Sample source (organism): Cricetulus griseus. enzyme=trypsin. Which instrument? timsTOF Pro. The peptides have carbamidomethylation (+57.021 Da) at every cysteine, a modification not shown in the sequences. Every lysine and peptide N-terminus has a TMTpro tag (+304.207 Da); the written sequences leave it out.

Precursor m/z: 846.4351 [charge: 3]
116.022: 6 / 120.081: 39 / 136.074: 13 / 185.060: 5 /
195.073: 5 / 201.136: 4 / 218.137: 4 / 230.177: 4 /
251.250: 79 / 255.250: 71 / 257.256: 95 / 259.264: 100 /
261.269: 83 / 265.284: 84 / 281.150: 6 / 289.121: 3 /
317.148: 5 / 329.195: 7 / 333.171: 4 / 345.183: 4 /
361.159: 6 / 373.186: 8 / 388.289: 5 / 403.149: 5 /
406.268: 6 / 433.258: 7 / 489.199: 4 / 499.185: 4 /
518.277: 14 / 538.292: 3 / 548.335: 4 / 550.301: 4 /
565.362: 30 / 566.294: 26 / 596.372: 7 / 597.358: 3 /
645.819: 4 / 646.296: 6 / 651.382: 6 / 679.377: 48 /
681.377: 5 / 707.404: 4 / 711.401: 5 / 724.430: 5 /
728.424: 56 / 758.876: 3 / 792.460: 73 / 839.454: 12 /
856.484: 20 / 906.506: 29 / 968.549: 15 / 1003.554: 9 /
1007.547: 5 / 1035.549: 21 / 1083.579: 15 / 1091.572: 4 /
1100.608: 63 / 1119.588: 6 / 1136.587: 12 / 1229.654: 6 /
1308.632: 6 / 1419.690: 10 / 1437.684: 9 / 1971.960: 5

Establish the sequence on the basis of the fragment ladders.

The precursor at m/z 846.4351 with charge 3+ has a neutral mass of 2536.283 Da.

y series (read from the C-terminus; start 19.018, water plus a proton):
y2 565.362: +546.344 = a gap, perhaps K(+304.21) + N
y3 728.424: +163.062 = Y
y4 856.484: +128.060 = Q
y5 1003.554: +147.070 = F
y6 1100.608: +97.054 = P
y7 1229.654: +129.046 = E
The last y ion falls 1307.64 short of MH+, which corresponds to an unresolved gap

The b ladder begins at 1.007 (a proton) and is read from the N-terminus:
b1 406.268: +405.261 = T with the terminal +304.21
b2 566.294: +160.026 = C(+57.02)
b3 679.377: +113.083 = L/I
b4 792.460: +113.083 = L/I
b5 906.506: +114.046 = N
b6 1035.549: +129.043 = E
b7 1136.587: +101.038 = T
b9 1308.632: +172.045 = a gap, perhaps D + G
b10 1437.684: +129.052 = E

Together the steps give TCLLNET<172.045>EPFQY<546.344>, with each open stretch written as its mass. Leu and Ile weigh the same, so both are written L.

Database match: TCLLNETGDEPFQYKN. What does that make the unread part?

172.045: GD, 172.048 by calculation
546.344: K(tmtpro)N, 546.345 by calculation
Calculated mass 2536.276 Da; observed 2536.283 Da.

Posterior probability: 0.99
Fragment annotation: immonium F 120.081, immonium Y 136.074, PFQ internal 373.186, ETGD internal 403.149, b1 406.268, DEPF internal 489.199, a2 538.292, y2-NH3 548.335, y2 565.362, b2 566.294, YK internal 596.372, a3 651.382, b3 679.377, y3-NH3 711.401, QYK internal 724.430, y3 728.424, b4 792.460, y4-NH3 839.454, y4 856.484, b5 906.506, PFQYK internal 968.549, y5 1003.554, a6 1007.547, b6 1035.549, y6-NH3 1083.579, y6 1100.608, b7 1136.587, y7 1229.654, b9 1308.632, b10-H2O 1419.690, b10 1437.684